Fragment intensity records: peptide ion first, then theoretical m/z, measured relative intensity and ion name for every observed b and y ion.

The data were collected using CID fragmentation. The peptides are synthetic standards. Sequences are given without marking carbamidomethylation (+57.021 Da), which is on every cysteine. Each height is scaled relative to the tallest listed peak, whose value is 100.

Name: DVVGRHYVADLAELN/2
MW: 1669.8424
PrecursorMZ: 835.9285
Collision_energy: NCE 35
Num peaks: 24
314.17 3 b3
375.19 1 y3
446.22 2 y4
463.75 2 b8^2+
499.26 2 b9^2+
527.29 2 b5
556.78 30 b10^2+
559.31 4 y5
613.32 29 b11^2+
648.84 36 b12^2+
664.35 4 b6
713.36 100 b13^2+
728.88 3 y13^2+
745.37 3 y7
769.90 56 b14^2+
778.41 5 y14^2+
827.42 23 b7
926.48 19 b8
997.52 12 b9
1112.55 24 b10
1225.63 10 b11
1296.67 9 b12
1357.69 1 y12
1425.71 4 b13

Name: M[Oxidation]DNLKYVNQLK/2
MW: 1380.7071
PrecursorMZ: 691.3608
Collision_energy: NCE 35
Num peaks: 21
263.07 15 b2
377.11 21 b3
388.26 6 y3
391.18 4 b6^2+
446.77 3 y7^2+
490.20 29 b4
502.30 2 y4
503.31 6 y8^2+
560.33 66 y9^2+
561.77 2 b9^2+
601.37 3 y5
617.84 2 y10^2+
618.29 10 b5
764.43 2 y6
880.42 2 b7
892.53 100 y7
994.47 6 b8
1005.61 27 y8
1119.65 14 y9
1234.68 5 y10
1235.61 10 b10

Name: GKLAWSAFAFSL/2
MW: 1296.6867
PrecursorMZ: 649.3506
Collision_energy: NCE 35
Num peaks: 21
186.12 3 b2
219.13 31 y2
299.21 2 b3
366.20 15 y3
370.24 17 b4
437.24 14 y4
466.75 1 b9^2+
540.29 8 b10^2+
556.32 54 b5
584.31 81 y5
620.84 11 y11^2+
643.36 7 b6
714.39 21 b7
742.38 33 y7
861.46 39 b8
928.46 26 y8
932.50 37 b9
999.49 6 y9
1079.57 100 b10
1112.58 6 y10
1166.60 6 b11

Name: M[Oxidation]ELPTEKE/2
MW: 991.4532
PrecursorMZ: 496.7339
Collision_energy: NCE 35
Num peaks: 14
148.06 2 y1
276.16 11 y2
277.09 36 b2
302.15 4 y5^2+
390.17 64 b3
405.20 5 y3
423.21 3 b7^2+
487.22 32 b4
506.25 4 y4
588.27 4 b5
603.30 100 y5
716.38 37 y6
717.31 29 b6
845.43 7 y7

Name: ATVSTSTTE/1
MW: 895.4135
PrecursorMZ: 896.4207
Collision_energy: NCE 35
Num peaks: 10
359.19 13 b4
437.19 22 y4
460.24 35 b5
538.24 39 y5
547.27 26 b6
625.27 100 y6
648.32 52 b7
724.34 57 y7
749.37 96 b8
825.38 9 y8

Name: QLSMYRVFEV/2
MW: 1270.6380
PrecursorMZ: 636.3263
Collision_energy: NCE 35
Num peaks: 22
242.15 8 b2
247.13 11 y2
329.18 2 b3
394.20 11 y3
406.72 2 y6^2+
439.73 1 b7^2+
460.22 2 b4
472.24 4 y7^2+
493.27 8 y4
513.27 3 b8^2+
515.75 4 y8^2+
572.30 5 y9^2+
577.79 100 b9^2+
623.29 4 b5
649.37 16 y5
779.39 5 b6
812.43 14 y6
878.46 9 b7
943.47 6 y7
1025.52 25 b8
1030.50 37 y8
1154.57 2 b9

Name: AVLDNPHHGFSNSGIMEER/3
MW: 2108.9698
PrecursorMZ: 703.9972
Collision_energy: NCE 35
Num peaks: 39
284.20 3 b3
304.16 8 y2
339.17 1 y5^2+
399.22 3 b4
433.20 3 y3
442.72 2 b8^2+
468.22 2 y8^2+
471.23 2 b9^2+
513.27 3 b5
544.77 6 b10^2+
564.24 15 y4
585.27 1 y10^2+
588.28 6 b11^2+
610.32 2 b6
613.78 2 y11^2+
645.30 12 b12^2+
677.33 7 y5
682.31 13 y12^2+
688.82 19 b13^2+
717.33 4 b14^2+
734.35 14 y6
747.38 2 b7
750.84 11 y13^2+
773.87 11 b15^2+
799.36 31 y14^2+
821.38 10 y7
839.39 4 b16^2+
856.38 20 y15^2+
884.44 2 b8
903.92 18 b17^2+
913.90 45 y16^2+
935.43 6 y8
941.46 2 b9
968.44 6 b18^2+
970.44 100 y17^2+
1022.46 10 y9
1088.53 2 b10
1226.55 3 y11
1363.61 1 y12

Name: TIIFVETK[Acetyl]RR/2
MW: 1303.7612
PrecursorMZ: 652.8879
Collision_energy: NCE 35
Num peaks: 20
215.14 43 b2
328.22 39 b3
331.22 3 y2
366.21 6 y5^2+
415.75 28 y6^2+
475.29 18 b4
487.78 4 b8^2+
489.28 33 y7^2+
501.33 15 y3
545.82 63 y8^2+
565.83 6 b9^2+
574.36 10 b5
602.37 100 y4
703.40 12 b6
731.42 21 y5
804.45 6 b7
830.48 13 y6
977.55 19 y7
1090.64 9 y8
1130.66 88 b9

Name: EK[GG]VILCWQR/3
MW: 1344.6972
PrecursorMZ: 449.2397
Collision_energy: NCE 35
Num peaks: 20
175.12 19 y1
245.13 18 y3^2+
303.18 23 y2
325.15 62 y4^2+
349.22 23 b5^2+
372.19 5 b2
381.69 64 y5^2+
429.23 59 b6^2+
438.23 12 y6^2+
471.26 4 b3
487.77 7 y7^2+
489.26 100 y3
522.27 12 b7^2+
584.34 15 b4
586.30 5 b8^2+
608.83 2 y8^2+
649.29 77 y4
697.42 9 b5
762.37 9 y5
857.45 3 b6